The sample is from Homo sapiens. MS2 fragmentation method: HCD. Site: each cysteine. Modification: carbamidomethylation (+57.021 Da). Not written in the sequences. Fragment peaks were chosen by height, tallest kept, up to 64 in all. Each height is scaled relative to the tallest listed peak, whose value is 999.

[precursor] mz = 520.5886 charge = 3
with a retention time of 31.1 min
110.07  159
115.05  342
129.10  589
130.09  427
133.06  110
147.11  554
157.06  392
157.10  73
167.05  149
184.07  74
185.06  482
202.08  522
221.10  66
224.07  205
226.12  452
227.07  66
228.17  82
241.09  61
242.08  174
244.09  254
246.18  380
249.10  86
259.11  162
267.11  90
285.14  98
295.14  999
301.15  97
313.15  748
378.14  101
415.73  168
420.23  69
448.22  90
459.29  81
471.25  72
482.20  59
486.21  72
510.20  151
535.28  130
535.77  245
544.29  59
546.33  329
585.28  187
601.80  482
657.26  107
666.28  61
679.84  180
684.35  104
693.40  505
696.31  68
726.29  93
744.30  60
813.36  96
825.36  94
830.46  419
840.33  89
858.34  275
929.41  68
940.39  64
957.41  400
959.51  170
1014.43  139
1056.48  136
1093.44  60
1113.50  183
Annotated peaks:
147.11 → y1
246.18 → y2
459.29 → y4
546.33 → y5
693.40 → y6
830.46 → y7
415.73 → y7++
959.51 → y8
544.29 → y9++
601.80 → y10++
679.84 → y12++
202.08 → b2
259.11 → b3
1014.43 → b9
129.10 → y1-H2O
130.09 → y1-NH3
228.17 → y2-H2O
471.25 → y8-H2O++
535.28 → y9-H2O++
535.77 → y9-NH3++
184.07 → b2-H2O
185.06 → b2-NH3
241.09 → b3-H2O
242.08 → b3-NH3
157.10 → internal GV
244.09 → internal DQ
249.10 → internal EH-H2O
267.11 → internal EH
285.14 → internal HF
301.15 → internal SNV
448.22 → internal FSNV
486.21 → internal HFSN
510.20 → internal DQEH
110.07 → H immonium
Assignment: SNGVDQEHFSNVVK (99%)
Mods: none
Chemical formula: C66H102N20O24
Precursor mass error: +4.1 ppm
Cleavages seen: 11 of 13
Observed mass: 1558.744 Da
Residues the ladder does not order: S1-N2, N11-V12